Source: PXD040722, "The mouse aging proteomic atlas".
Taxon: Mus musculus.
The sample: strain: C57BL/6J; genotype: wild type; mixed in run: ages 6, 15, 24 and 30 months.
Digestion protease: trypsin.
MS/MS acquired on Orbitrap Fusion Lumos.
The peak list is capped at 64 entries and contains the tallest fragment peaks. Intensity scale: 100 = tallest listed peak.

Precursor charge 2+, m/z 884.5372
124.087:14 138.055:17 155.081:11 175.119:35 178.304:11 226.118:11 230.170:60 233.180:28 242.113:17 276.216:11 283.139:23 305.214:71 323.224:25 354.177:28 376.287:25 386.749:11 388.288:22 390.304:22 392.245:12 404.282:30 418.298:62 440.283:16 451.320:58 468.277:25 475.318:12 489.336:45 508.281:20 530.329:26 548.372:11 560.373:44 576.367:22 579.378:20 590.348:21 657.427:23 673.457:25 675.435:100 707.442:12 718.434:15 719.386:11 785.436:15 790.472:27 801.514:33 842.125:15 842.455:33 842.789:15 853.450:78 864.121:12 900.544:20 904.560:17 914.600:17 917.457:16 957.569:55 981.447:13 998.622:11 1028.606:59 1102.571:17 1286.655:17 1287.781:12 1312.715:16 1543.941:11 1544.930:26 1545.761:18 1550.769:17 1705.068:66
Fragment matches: 305.214 -> intact tag | 390.304 -> a1+ | 418.298 -> b1+ | 451.320 -> y1+ | 489.336 -> b2+ | 560.373 -> b3+ | 579.378 -> y2+ | 673.457 -> b4+ | 707.442 -> y3+ | 790.472 -> y4-CH4SO+ | 801.514 -> b5+ | 914.600 -> b6+
Proposed sequence: (tmtpro)-LAALQLM(ox)QQK(tmtpro)
Certainty: 0.99
Modifications: a TMTpro tag on the N-terminus, oxidation on M7 and a TMTpro tag on K10
Formula: C66[13C]14H140N16[15N]4O21S
Error: +1.4 ppm
Matched intensity: 26%
Bonds covered: 9 of 9
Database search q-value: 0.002
Protein's organism: Mus musculus
Observed mass: 1767.060 Da